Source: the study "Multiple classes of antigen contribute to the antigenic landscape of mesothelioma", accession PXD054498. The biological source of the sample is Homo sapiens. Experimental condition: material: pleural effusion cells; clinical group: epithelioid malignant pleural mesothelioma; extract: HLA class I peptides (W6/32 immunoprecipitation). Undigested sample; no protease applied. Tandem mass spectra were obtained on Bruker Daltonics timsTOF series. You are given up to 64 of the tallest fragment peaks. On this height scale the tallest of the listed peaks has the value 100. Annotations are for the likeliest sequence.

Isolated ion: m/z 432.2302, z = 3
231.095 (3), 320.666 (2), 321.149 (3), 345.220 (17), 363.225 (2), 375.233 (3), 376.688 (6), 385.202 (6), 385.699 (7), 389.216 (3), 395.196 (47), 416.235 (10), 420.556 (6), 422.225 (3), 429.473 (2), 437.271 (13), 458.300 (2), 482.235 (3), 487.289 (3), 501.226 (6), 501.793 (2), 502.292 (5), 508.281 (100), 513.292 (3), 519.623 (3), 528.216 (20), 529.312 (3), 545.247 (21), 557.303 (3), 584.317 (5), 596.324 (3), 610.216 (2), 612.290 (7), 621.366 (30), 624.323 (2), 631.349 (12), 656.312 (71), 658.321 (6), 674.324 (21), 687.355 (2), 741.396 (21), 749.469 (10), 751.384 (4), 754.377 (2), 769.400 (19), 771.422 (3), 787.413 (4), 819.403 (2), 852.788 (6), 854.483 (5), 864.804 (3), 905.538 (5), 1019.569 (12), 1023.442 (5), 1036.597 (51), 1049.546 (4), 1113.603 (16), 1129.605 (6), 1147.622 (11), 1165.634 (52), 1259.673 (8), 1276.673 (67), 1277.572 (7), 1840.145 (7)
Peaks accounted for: 395.196 = y3 | 508.281 = y4 | 621.366 = y5 | 749.469 = y6 | 375.233 = y6²⁺ | 905.538 = y7 | 1036.597 = y8 | 1165.634 = y9 | 389.216 = y9³⁺ | 674.324 = b5 | 787.413 = b6 | 1113.603 = b9 | 557.303 = b9²⁺ | 321.149 = y2-NH3 | 1019.569 = y8-NH3 | 1147.622 = y9-H2O | 528.216 = b4-H2O | 656.312 = b5-H2O | 769.400 = b6-H2O | 385.202 = b6-H2O²⁺ | 385.699 = b6-NH3²⁺ | 231.095 = a2 | 416.235 = int(MRK)
Top candidate: EEMRKIIGRY
Probability: 99%
Other contenders: none
Elemental formula: C56H95N17O16S | Calculated monoisotopic mass: 1293.6863 Da | Precursor mass error: -13.6 ppm | Intensity explained: 63% | Cleavages seen: 8 of 9 | Organism: Homo sapiens